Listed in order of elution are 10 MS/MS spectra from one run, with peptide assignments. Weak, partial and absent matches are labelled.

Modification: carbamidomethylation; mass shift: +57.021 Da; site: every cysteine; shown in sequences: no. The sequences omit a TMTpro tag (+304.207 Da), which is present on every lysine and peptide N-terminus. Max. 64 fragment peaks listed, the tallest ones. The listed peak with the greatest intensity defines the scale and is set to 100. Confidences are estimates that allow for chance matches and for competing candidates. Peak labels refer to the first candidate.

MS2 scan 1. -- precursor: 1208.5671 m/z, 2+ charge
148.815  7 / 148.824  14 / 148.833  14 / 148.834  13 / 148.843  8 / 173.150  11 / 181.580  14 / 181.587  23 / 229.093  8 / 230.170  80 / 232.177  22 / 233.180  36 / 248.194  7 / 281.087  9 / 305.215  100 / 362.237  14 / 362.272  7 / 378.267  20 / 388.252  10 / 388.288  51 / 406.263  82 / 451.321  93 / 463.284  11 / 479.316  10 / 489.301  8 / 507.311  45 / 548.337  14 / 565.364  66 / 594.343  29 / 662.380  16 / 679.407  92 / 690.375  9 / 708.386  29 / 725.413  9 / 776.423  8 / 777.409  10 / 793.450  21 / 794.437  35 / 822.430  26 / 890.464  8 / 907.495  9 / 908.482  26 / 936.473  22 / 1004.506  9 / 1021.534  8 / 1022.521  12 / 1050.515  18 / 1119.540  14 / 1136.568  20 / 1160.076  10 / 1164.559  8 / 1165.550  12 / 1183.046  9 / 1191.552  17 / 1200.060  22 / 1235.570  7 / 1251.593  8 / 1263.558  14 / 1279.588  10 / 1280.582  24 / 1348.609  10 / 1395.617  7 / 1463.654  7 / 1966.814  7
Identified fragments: 451.32: y1 +K; 565.36: y2 +N; 679.41: y3 +N; 793.45: y4 +N; 907.50: y5 +N; 1022.52: y6 +D; 1136.57: y7 +N; 1251.59: y8 +N[Deamidated]; 936.47: b5; 1050.52: b6 +N; 1164.56: b7 +N; 1279.59: b8 +N[Deamidated]; 548.34: y2-17; 662.38: y3-17; 776.42: y4-17; 890.46: y5-17; 1004.51: y6-18; 1119.54: y7-17; 1348.61: y9-17; 305.22: whole tag; 1280.58: b8 isotope
Assignment: QNHHDNNN[Deamidated]NDNNNNK at M+1 (prob. 85%)

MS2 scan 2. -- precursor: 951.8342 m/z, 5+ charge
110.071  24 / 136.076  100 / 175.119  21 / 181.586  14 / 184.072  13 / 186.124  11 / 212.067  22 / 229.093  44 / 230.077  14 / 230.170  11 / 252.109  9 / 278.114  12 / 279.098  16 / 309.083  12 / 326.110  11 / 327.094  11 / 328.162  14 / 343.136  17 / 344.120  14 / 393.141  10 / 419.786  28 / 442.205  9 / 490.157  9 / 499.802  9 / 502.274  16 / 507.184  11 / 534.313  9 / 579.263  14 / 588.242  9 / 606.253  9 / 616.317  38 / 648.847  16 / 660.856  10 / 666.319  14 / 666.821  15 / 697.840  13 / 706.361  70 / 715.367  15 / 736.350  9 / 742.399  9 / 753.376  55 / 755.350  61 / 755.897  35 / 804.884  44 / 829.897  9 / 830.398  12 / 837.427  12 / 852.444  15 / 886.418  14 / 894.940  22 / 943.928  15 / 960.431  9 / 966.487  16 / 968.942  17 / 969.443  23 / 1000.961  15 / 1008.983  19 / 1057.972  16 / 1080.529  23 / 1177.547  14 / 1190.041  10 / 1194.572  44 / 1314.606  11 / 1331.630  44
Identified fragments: 175.12: y1 +R; 502.27: y4 +NNV; 616.32: y5 +N; 753.38: y6 +H; 852.44: y7 +V; 966.49: y8 +N; 1080.53: y9 +N; 1194.57: y10 +N; 1331.63: y11 +H; 666.32: y11^2+; 829.90: y14^2+ +NNV; 968.94: y16^2+ +YD; 419.79: b2^2+ +TK; 499.80: b3^2+ +C; 697.84: b6^2+ +S[Phospho]ND; 755.35: b7^2+ +D; 804.88: b8^2+ +V; 886.42: b9^2+ +Y; 943.93: b10^2+ +D; 1057.97: b12^2+ +NN; 736.35: y6-17; 1177.55: y10-17; 1314.61: y11-17; 960.43: y16-17^2+; 534.31: b4-98^2+; 648.85: b6-98^2+; 706.36: b7-98^2+; 755.90: b8-98^2+; 837.43: b9-98^2+; 894.94: b10-98^2+; 1008.98: b12-98^2+; 229.09: internal NN; 230.08: internal ND; 252.11: internal HN; 278.11: internal YN; 279.10: internal YD; 328.16: internal NNV; 343.14: internal NNN; 344.12: internal DNN; 393.14: internal YDN; 442.21: internal NNNV; 507.18: internal YDNN; 110.07: H immonium; 136.08: Y immonium; 666.82: y11^2+ isotope; 830.40: y14^2+ isotope; 969.44: y16^2+ isotope
Assignment: TKCS[Phospho]NDDVYDNNVYNNNVYDNNVHNNNVHNNNVR at M+1 (prob. 75%); or T[Phospho]KCSNDDVYDNNVYNNNVYDNNVHNNNVHNNNVR at M+1 (prob. 5%); or TKCS[Phospho]NDDVYDNNVYN[Deamidated]NNVYDNNVHNNNVHNNNVR (prob. 5%); or TKCS[Phospho]NDDVYDNNVYNN[Deamidated]NVYDNNVHNNNVHNNNVR (prob. 5%)

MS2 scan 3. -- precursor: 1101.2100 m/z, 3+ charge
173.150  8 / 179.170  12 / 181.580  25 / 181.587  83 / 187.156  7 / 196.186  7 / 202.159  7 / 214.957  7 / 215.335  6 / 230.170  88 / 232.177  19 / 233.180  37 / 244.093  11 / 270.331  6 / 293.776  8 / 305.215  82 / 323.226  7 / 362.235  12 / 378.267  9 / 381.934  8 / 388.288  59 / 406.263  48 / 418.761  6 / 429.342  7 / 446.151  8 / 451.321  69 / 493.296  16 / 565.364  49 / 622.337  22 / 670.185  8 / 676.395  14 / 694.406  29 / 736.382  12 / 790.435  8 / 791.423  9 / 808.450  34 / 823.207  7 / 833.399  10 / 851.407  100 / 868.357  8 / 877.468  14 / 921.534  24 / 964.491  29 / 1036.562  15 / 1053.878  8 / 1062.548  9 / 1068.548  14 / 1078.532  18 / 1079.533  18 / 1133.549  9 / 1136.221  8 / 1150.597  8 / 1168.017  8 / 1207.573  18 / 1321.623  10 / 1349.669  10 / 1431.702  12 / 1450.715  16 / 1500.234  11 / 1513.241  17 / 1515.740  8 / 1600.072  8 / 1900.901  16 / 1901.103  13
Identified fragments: 451.32: y1 +K; 565.36: y2 +N; 694.41: y3 +E; 808.45: y4 +N; 921.53: y5 +I; 1036.56: y6 +D; 1150.60: y7 +N; 406.26: b1 +T; 493.30: b2 +S; 622.34: b3 +E; 736.38: b4 +N; 851.41: b5 +D; 964.49: b6 +I; 1078.53: b7 +N; 1207.57: b8 +E; 1321.62: b9 +N; 877.47: b10^2+ +K; 676.40: y3-18; 790.44: y4-18; 791.42: y4-17; 833.40: b5-18; 378.27: a1; 244.09: internal EN; 446.15: internal SEND; 305.22: whole tag; 1079.53: b7 isotope
Assignment: TSENDINENKTS[Phospho]ENDINENK at M+1 (prob. 70%); or TSENDINENKT[Phospho]SENDINENK at M+1 (prob. 30%)
Localization is not certain.

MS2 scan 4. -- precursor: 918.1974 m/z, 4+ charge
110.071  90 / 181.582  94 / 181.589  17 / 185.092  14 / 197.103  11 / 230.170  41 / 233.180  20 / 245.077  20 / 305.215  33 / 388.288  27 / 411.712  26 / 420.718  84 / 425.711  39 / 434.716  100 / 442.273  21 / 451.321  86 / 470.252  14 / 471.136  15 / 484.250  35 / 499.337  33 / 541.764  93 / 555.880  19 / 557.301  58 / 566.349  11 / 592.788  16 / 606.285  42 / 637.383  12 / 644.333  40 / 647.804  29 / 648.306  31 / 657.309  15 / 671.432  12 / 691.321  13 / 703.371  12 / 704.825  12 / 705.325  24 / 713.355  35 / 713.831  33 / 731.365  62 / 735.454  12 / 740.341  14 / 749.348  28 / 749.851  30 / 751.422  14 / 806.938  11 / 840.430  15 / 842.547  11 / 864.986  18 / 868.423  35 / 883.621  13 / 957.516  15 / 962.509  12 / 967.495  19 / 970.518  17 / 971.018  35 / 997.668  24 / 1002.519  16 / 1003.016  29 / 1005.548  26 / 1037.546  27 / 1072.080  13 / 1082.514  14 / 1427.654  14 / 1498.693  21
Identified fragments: 451.32: y1 +K; 883.62: y2 +K; 997.67: y3 +N; 499.34: y3^2+; 555.88: y4^2+ +I; 442.27: b1 +H; 557.30: b2 +D; 644.33: b3 +S; 731.37: b4 +S; 868.42: b5 +H; 434.72: b5^2+; 967.50: b6 +V; 484.25: b6^2+; 1082.51: b7 +D; 541.76: b7^2+; 606.29: b8^2+ +E; 1037.55: y12-17^2+; 713.36: b4-18; 425.71: b5-18^2+; 647.80: b9-98^2+; 704.83: b10-98^2+; 740.34: b11-98^2+; 703.37: a4; 840.43: a5; 185.09: internal PS; 245.08: internal DE; 110.07: H immonium; 305.22: whole tag; 648.31: b9-98^2+ isotope; 705.33: b10-98^2+ isotope
Assignment: HDSSHVDET[Phospho]NAPSEEDEFM[Oxidation]INKK at M+2 (prob. 75%); or HDSSHVDETNAPS[Phospho]EEDEFM[Oxidation]INKK at M+2 (prob. 25%)
Localization is not certain.

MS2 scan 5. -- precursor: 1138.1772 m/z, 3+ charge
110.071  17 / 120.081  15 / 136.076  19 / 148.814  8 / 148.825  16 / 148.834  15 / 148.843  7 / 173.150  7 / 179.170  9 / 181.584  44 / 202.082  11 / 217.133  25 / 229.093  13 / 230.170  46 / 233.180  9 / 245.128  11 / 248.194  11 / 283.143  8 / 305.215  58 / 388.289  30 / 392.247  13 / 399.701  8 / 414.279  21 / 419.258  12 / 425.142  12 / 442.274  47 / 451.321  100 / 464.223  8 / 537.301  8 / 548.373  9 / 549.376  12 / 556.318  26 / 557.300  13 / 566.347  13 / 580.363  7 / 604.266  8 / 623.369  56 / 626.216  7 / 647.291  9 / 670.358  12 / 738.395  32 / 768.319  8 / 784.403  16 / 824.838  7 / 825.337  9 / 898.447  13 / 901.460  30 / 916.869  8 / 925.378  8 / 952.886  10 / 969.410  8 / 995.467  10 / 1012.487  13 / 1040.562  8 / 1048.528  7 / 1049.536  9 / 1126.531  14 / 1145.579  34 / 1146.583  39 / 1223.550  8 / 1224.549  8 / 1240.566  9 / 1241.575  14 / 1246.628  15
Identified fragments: 451.32: y1 +K; 566.35: y2 +D; 623.37: y3 +G; 738.40: y4 +D; 901.46: y5 +Y; 1048.53: y6 +F; 1145.58: y7 +P; 1246.63: y8 +T; 442.27: b1 +H; 556.32: b2 +N; 670.36: b3 +N; 784.40: b4 +N; 898.45: b5 +N; 1012.49: b6 +N; 1126.53: b7 +N; 1240.57: b8 +N; 995.47: b6-17; 1223.55: b8-17; 414.28: a1; 202.08: internal NS; 217.13: internal PF-28; 229.09: internal NN; 245.13: internal PF; 110.07: H immonium; 120.08: F immonium; 136.08: Y immonium; 305.22: whole tag; 1049.54: y6 isotope; 1146.58: y7 isotope; 1224.55: b8-17 isotope; 1241.58: b8 isotope
Assignment: HNNNNNNNSS[Phospho]GDNSNAITPFYDGDK at M+1 (prob. 35%); or HNNNNNNNS[Phospho]SGDNSNAITPFYDGDK at M+1 (prob. 30%); or HNNNNNNNSSGDNS[Phospho]NAITPFYDGDK at M+1 (prob. 25%)
Localization is not certain.

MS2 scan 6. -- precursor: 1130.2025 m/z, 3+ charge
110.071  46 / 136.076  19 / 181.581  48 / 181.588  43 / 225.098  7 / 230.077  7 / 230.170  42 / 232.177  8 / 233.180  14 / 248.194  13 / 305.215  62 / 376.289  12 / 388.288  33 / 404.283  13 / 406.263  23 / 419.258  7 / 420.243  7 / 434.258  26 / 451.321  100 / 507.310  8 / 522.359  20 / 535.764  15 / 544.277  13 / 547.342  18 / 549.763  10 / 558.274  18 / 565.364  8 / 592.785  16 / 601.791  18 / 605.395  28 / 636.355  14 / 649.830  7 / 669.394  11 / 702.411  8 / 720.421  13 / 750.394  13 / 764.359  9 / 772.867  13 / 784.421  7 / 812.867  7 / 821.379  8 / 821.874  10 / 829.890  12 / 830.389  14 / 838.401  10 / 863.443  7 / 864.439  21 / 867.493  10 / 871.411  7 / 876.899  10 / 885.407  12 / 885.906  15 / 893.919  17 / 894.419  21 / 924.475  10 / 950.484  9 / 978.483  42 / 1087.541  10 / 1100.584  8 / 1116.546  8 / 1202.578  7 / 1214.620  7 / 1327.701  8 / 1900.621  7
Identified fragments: 451.32: y1 +K; 522.36: y2 +A; 669.39: y3 +M[Oxidation]; 784.42: y4 +D; 406.26: b1 +T; 507.31: b2 +T; 636.36: b3 +E; 750.39: b4 +N; 864.44: b5 +N; 978.48: b6 +N; 558.27: b7^2+ +H; 1202.58: b8 +S; 601.79: b8^2+; 772.87: b11^2+ +LND; 829.89: b12^2+ +N; 893.92: b13^2+ +Q; 605.40: y3-64; 720.42: y4-64; 867.49: y5-64; 549.76: b7-17^2+; 592.79: b8-18^2+; 764.36: b11-17^2+; 821.38: b12-17^2+; 885.41: b13-17^2+; 950.48: a6; 225.10: internal HS; 230.08: internal ND; 110.07: H immonium; 136.08: Y immonium; 305.22: whole tag; 821.87: b12-17^2+ isotope; 830.39: b12^2+ isotope; 885.91: b13-17^2+ isotope; 894.42: b13^2+ isotope
Assignment: TTENNNHSLNDNQLLNY[Phospho]SFDM[Oxidation]AK at M+1 (prob. 50%); or TTENNNHSLNDNQLLNYS[Phospho]FDM[Oxidation]AK at M+1 (prob. 45%)
Localization is not certain.

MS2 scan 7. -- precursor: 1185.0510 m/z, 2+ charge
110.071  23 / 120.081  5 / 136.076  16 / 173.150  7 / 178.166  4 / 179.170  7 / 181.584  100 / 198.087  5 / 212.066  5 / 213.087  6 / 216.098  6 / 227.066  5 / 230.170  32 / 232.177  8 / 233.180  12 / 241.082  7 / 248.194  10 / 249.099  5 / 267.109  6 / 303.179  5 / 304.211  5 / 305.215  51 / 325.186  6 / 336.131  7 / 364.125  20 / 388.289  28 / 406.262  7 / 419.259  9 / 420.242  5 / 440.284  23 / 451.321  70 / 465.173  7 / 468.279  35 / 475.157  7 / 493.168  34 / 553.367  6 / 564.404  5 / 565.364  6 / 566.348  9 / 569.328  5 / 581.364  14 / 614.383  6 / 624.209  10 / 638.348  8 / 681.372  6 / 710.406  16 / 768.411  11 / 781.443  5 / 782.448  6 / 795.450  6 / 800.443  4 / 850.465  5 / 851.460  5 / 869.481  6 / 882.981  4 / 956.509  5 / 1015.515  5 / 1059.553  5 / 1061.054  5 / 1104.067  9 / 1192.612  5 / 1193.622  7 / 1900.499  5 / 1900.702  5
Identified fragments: 451.32: y1 +K; 566.35: y2 +D; 681.37: y3 +D; 768.41: y4 +S; 468.28: b1 +Y; 581.36: b2 +L; 710.41: b3 +E; 781.44: b4 +A; 850.47: b5-98; 1192.61: b8-98; 440.28: a1; 553.37: a2; 136.08: Y immonium; 305.22: whole tag; 782.45: b4 isotope; 1193.62: b8-98 isotope
Assignment: YLEAS[Phospho]INDYM[Oxidation]SDDK at M+1 (prob. 90%)

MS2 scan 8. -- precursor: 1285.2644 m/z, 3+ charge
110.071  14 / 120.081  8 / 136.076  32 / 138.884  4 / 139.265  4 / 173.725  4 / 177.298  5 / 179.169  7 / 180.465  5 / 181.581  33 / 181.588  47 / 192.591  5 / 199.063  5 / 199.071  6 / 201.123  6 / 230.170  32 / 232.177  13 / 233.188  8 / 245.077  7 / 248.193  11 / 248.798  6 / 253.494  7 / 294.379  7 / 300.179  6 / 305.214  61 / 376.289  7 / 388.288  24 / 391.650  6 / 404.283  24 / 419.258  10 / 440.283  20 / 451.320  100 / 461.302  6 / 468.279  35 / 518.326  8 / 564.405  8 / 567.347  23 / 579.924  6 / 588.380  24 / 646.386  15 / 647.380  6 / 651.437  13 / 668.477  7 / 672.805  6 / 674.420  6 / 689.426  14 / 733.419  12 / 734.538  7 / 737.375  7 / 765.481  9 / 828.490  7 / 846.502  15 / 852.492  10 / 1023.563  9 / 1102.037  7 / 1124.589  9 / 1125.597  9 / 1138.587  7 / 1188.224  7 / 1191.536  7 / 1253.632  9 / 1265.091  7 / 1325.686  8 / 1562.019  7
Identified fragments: 451.32: y1 +K; 588.38: y2 +H; 689.43: y3 +T; 852.49: y4 +Y; 404.28: b1 +V; 518.33: b2 +N; 646.39: b3 +Q; 733.42: b4 +S; 846.50: b5 +L; 1124.59: b7 +YD; 1253.63: b8 +E; 828.49: b5-18; 376.29: a1; 110.07: H immonium; 136.08: Y immonium; 305.21: whole tag; 1125.60: b7 isotope
Assignment: VNQSLYDEATYEENNS[Phospho]ICDIEQYTHK at M+2 (prob. 40%); or VNQSLYDEAT[Phospho]YEENNSICDIEQYTHK at M+2 (prob. 30%); or VNQSLYDEATY[Phospho]EENNSICDIEQYTHK at M+2 (prob. 20%)
Localization is not certain.

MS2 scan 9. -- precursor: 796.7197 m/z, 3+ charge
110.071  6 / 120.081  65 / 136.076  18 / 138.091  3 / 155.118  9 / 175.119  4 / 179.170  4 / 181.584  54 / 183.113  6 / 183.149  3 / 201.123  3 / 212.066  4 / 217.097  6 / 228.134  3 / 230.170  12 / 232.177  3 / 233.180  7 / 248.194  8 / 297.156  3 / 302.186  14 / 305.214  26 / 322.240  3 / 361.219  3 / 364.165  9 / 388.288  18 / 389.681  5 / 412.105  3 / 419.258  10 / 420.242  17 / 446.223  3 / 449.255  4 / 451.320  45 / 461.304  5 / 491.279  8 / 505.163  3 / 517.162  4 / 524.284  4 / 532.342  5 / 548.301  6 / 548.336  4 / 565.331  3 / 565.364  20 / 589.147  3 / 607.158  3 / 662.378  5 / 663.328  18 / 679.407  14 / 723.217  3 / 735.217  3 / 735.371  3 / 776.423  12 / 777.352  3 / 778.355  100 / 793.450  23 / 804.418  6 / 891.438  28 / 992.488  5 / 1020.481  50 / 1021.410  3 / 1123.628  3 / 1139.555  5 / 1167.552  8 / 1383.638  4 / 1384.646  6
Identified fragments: 451.32: y1 +K; 565.36: y2 +N; 679.41: y3 +N; 793.45: y4 +N; 420.24: b1 +D; 491.28: b2 +A; 548.30: b3 +G; 663.33: b4 +D; 778.36: b5 +D; 891.44: b6 +I; 1020.48: b7 +E; 1167.55: b8 +F; 548.34: y2-17; 662.38: y3-17; 776.42: y4-17; 1383.64: b10-98; 992.49: a7; 1139.56: a8; 228.13: internal IN; 120.08: F immonium; 305.21: whole tag; 1384.65: b10-98 isotope
Assignment: DAGDDIEFFS[Phospho]INNNK at M+1 (prob. 99%)

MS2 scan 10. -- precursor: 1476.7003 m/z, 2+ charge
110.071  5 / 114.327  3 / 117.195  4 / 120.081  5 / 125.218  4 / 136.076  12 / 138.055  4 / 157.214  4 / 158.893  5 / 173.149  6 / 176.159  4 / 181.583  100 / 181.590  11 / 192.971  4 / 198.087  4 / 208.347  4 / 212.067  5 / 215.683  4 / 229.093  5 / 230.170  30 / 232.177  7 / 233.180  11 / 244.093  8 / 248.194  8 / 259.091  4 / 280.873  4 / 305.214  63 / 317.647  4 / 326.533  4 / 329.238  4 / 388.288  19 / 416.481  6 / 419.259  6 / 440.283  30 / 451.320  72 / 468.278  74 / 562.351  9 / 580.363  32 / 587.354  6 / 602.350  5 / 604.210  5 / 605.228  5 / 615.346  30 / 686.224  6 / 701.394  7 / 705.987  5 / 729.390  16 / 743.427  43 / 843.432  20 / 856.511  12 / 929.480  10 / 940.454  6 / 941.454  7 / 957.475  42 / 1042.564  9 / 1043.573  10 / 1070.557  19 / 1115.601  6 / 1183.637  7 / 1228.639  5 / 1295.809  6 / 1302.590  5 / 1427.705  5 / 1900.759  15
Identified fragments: 451.32: y1 +K; 580.36: y2 +E; 743.43: y3 +Y; 856.51: y4 +I; 1228.64: y7 +NEE; 468.28: b1 +Y; 615.35: b2 +F; 729.39: b3 +N; 843.43: b4 +N; 957.48: b5 +N; 1070.56: b6 +I; 1183.64: b7 +L; 1427.71: b9 +ED; 562.35: y2-18; 940.45: b5-17; 440.28: a1; 587.35: a2; 701.39: a3; 929.48: a5; 1042.56: a6; 229.09: internal NN; 244.09: internal EN; 259.09: internal EE; 120.08: F immonium; 136.08: Y immonium; 305.21: whole tag; 941.45: b5-17 isotope; 1043.57: a6 isotope
Assignment: YFNNNILEDS[Phospho]ENEEIYEK at M+1 (prob. 99%)

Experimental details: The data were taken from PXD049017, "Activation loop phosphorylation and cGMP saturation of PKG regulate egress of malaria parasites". Source organism: Plasmodium falciparum 3D7. The study examines how stimulation loop phosphorylation (T695) and cGMP binding regulate the Plasmodium falciparum cGMP-dependent protein kinase PKG during egress. Schizonts from a PKG-GFP control line and rapamycin-treated T695A and T695E mutant lines were synchronised with compound 2, released for 15 minutes, and profiled by TMTpro 18-plex phosphoproteomics. All conditions are mixed in each run. Saponin-lysed schizonts, urea extraction, LysC/trypsin digestion, TMTpro 18-plex labelling, SMOAC (TiO2 and Fe-NTA) phosphopeptide enrichment, high-pH reversed-phase fractionation; nanoLC on 50 cm EASY-Spray column, Orbitrap DDA with HCD MS2 and SPS MS3. Conditions of this sample: strain: 3D7; material: schizonts; treatment: compound 2 for 2 h then washout for 15 min; extract: phosphopeptides (SMOAC TiO2 and Fe-NTA), high pH reversed-phase fraction; tmt mix: PKG-GFP control, pkg T695A and pkg T695E lines (rapamycin treated), 3 biological x 2 technical replicates; fraction: 4. The digesting enzyme was trypsin. Acquired on Orbitrap Eclipse with HCD.